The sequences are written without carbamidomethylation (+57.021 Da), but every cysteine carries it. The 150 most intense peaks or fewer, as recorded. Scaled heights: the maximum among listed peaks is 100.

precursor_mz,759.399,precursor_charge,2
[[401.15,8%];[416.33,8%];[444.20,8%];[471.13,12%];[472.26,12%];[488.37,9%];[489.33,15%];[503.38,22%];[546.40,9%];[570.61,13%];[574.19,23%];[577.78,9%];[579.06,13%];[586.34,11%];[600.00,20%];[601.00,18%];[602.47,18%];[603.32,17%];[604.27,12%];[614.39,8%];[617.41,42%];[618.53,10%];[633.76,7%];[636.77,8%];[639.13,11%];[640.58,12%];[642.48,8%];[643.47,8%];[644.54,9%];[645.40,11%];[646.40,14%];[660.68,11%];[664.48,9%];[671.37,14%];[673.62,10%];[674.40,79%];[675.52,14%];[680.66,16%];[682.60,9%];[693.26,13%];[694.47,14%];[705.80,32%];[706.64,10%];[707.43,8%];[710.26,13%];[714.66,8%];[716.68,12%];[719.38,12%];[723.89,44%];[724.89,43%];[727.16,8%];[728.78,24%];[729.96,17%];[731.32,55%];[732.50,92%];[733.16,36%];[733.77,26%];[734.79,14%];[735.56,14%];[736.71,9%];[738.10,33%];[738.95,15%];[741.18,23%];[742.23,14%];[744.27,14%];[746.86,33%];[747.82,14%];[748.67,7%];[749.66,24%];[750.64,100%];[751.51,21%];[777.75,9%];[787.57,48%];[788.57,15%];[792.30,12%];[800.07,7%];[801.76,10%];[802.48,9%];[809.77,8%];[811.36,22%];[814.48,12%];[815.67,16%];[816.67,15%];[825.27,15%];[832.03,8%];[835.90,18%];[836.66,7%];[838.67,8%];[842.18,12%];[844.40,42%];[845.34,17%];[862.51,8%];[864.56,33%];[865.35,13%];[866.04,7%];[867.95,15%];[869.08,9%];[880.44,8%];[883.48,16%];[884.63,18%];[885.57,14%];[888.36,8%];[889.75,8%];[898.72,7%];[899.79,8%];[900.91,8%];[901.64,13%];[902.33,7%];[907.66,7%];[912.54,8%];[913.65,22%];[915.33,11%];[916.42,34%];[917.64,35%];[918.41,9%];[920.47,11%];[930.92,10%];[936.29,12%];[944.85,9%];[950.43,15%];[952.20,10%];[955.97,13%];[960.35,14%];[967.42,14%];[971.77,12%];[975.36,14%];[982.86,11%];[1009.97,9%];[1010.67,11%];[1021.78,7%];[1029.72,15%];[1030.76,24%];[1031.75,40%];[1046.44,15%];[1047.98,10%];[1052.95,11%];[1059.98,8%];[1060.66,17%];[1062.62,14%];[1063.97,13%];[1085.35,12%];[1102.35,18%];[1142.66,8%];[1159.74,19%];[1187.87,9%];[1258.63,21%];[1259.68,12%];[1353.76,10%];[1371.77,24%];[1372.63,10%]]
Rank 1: MDIELELGNSGVLK
Certainty: near certain
Competing matches: nothing close
Modifications: none | Formula: C65H112N16O23S | Calculated mass: 1516.7807 Da | Protein: Glutathione biosynthesis bifunctional protein GshAB (gshAB, A0AAC9QQL2) | Taxon: Eubacterium limosum | Residues whose order the peaks leave open: M1-L5, G11-V12
Ion assignments: 416.33 y_4 | 503.38 y_5 | 617.41 y_6 | 674.40 y_7 | 787.57 y_8 | 916.42 y_9 | 731.32 b_6 | 844.40 b_7 | 1258.63 b_12 | 1371.77 b_13 | 471.13 b_4-H2O | 883.48 b_8-H2O | 1142.66 b_11-NH3 | 750.64 precursor-H2O++ | 618.53 y_6 13C | 675.52 y_7 13C | 788.57 y_8 13C | 845.34 b_7 13C | 1259.68 b_12 13C | 1372.63 b_13 13C

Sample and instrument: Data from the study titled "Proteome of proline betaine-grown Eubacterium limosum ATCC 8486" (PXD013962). The sample was prepared from Eubacterium limosum. Experimental condition: strain: ATCC 8486; material: cells; medium: defined medium with 50 mM proline betaine; treatment: growth substrate proline betaine. The peptides result from digestion with trypsin. The instrument used was Orbitrap Fusion. Fragment tolerance: 0.5 m/z.